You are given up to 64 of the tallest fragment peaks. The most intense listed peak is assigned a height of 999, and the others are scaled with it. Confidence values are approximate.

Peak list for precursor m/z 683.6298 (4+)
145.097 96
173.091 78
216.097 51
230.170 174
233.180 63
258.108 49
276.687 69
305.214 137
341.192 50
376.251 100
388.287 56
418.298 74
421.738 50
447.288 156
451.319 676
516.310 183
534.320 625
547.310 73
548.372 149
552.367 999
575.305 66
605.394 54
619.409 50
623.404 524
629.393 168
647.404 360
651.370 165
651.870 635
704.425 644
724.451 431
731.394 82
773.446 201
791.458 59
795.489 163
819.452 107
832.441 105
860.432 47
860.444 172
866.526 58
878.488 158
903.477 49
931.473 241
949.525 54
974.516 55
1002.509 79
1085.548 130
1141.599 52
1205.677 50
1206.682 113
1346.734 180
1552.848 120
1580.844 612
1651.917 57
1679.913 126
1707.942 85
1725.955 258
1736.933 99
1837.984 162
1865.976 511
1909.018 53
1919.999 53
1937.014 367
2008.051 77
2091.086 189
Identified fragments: [(451.319, "y1"), (552.367, "y2"), (276.687, "y2++"), (623.404, "y3"), (724.451, "y4"), (795.489, "y5"), (866.526, "y6"), (1725.955, "y14"), (376.251, "b1"), (447.288, "b2"), (534.320, "b3"), (647.404, "b4"), (704.425, "b5"), (791.458, "b6"), (878.488, "b7"), (1346.734, "b11"), (1580.844, "b13"), (1679.913, "b14"), (1736.933, "b15"), (1865.976, "b16"), (1937.014, "b17"), (2008.051, "b18"), (605.394, "y3-H2O"), (1707.942, "y14-H2O"), (516.310, "b3-H2O"), (629.393, "b4-H2O"), (773.446, "b6-H2O"), (1919.999, "b17-NH3"), (2091.086, "b19-H2O"), (619.409, "a4"), (1552.848, "a13"), (1651.917, "a14"), (1837.984, "a16"), (1909.018, "a17"), (145.097, "internal-AT-CO"), (173.091, "internal-AT"), (216.097, "internal-SQ"), (258.108, "internal-GEA"), (341.192, "internal-PSR"), (575.305, "internal-PSRPH"), (305.214, "tag ion")]
Candidates:
- [+304.2071]-AASLGSSQPSRPHVGEAATATK[+304.2071]: 0.99
Calculated mass: 2730.4910 Da | Error: -0.3 ppm | Share of listed intensity explained: 77% | Source protein: Calpastatin (Cast, P51125) | Species: Mus musculus

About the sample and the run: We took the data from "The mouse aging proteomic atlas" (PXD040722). Species sampled: Mus musculus. Experimental condition: strain: C57BL/6J; genotype: wild type; mixed in run: ages 6, 15, 24 and 30 months. Proteolysis was carried out with trypsin. Data were collected on Orbitrap Fusion Lumos.